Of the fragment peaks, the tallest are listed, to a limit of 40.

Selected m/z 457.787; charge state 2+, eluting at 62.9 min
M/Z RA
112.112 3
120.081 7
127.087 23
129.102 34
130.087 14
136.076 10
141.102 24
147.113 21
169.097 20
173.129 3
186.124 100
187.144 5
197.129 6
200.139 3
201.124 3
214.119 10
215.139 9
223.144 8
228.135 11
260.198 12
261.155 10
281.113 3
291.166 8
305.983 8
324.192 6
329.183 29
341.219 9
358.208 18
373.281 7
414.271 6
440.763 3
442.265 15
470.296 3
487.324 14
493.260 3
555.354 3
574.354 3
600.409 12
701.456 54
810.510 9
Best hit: NVTLNLLK
Probability correct: 0.99
Competing matches: nothing close
Modified residues: none | Formula: C41H75N11O12 | Matched intensity: 68% | Cleavages seen: 6 of 7 | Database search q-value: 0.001 | Source protein: Methionine synthase (CD630_35960, Q181J6) | Location: 606-613 | Neutral mass: 913.559 Da | Order not shown by the fragments: N1-V2
Assigned peaks: {"186.12": "a2", "701.46": "y6", "129.10": "y1-H2O", "329.18": "internal TLN", "147.11": "y1", "442.27": "internal TLNL", "487.32": "y4", "130.09": "y1-NH3", "600.41": "y5", "260.20": "y2", "228.14": "internal LN", "214.12": "b2", "341.22": "internal LNL", "215.14": "internal TL", "373.28": "y3", "197.13": "internal TL-H2O", "187.14": "internal TL-CO", "200.14": "internal LN-CO", "201.12": "internal VT", "173.13": "internal VT-CO", "470.30": "y4-NH3"}

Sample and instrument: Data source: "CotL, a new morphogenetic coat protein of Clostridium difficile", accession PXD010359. Taxonomy: Clostridioides difficile 630. Sample details: strain: 630; material: spores; extract: total spore proteins, urea 8 M. Cleaved with trypsin. Spectra were recorded on Q Exactive HF using HCD fragmentation.